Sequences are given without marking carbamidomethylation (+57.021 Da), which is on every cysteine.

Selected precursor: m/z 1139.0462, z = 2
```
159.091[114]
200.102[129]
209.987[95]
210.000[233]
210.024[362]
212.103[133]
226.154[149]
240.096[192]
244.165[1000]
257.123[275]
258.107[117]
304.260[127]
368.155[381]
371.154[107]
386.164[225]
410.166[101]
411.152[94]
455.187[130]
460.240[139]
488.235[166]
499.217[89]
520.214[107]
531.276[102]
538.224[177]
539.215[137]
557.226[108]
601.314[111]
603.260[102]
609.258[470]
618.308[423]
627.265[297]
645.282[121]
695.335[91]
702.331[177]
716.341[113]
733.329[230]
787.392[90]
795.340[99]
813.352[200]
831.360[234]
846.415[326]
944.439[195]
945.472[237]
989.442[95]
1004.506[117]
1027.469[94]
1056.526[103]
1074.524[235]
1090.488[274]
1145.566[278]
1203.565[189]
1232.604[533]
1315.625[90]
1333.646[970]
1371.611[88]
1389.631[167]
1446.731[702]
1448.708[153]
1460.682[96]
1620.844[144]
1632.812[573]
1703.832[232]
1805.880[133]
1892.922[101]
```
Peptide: EGAQSTAWLTSAEVLDSATDPK - 0.99
Elemental formula: C97H153N25O38; Calculated monoisotopic mass: 2276.0808 Da; Precursor mass error: -1.3 ppm; Bonds covered: 16 of 21; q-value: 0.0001; Protein: Ribonucleoside-diphosphate reductase small subunit (TGGT1_207060, S7W4X7); Residues: 24-45; Species: Toxoplasma gondii; Stretches of unproven order: E1-A3, S5-T6, T19-D20, P21-K22
Interpreted peaks: y2 +PK 244.165, y4 +TD 460.240, y5 +A 531.276, y6 +S 618.308, y7 +D 733.329, y8 +L 846.415, y9 +V 945.472, y10 +E 1074.524, y11 +A 1145.566, y12 +S 1232.604, y13 +T 1333.646, y14 +L 1446.731, y15 +W 1632.812, y16 +A 1703.832, b3 +EGA 258.107, b4 +Q 386.164, b7 +STA 645.282, b8 +W 831.360, b9 +L 944.439, b12 +TSA 1203.565, y2-H2O 226.154, y10-H2O 1056.526, y13-H2O 1315.625, b3-H2O 240.096, b4-H2O 368.155, b5-H2O 455.187, b6-NH3 557.226, b7-H2O 627.265, b8-H2O 813.352, b10-H2O 1027.469, int AQ 200.102, int GAQ 257.123, immonium W 159.091

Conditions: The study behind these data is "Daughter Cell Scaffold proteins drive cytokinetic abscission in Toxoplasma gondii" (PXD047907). Sample source (organism): Toxoplasma gondii GT1. Conditions of this sample: material: tachyzoites. Protein cleavage by trypsin. Spectra from Q Exactive.